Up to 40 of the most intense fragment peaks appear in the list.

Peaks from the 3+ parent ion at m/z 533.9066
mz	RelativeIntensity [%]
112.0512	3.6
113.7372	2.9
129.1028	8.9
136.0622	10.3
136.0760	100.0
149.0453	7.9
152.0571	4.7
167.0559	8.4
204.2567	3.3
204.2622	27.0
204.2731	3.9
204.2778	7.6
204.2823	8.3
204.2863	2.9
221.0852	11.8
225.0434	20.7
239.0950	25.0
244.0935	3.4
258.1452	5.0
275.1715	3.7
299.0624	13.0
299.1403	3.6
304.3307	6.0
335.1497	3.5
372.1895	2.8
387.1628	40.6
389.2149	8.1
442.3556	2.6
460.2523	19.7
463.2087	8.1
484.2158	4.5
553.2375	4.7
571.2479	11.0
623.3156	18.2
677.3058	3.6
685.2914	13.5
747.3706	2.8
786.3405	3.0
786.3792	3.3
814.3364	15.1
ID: RDDPSNEYYANQK, near certain, 99%
Modifications: none | Formula: C67H98N20O26 | Monoisotopic mass: 1598.6961 Da | Explained intensity: 58% | Backbone bonds with an ion: 9 of 12 | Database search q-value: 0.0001 | Precursor neutral mass: 1598.698 Da | Order taken from the database: R1-D3, Q12-K13
Peak annotations:
129.1028,y1-H2O
136.0760,imm(Y)
244.0935,internal NE
258.1452,y2-NH3
275.1715,y2
372.1895,y3-NH3
387.1628,b3
389.2149,y3
460.2523,y4
484.2158,b4
553.2375,b5-H2O
571.2479,b5
623.3156,y5
685.2914,b6
786.3405,a7
786.3792,y6
814.3364,b7

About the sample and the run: Digestion enzyme: trypsin. MS/MS acquired on Q Exactive.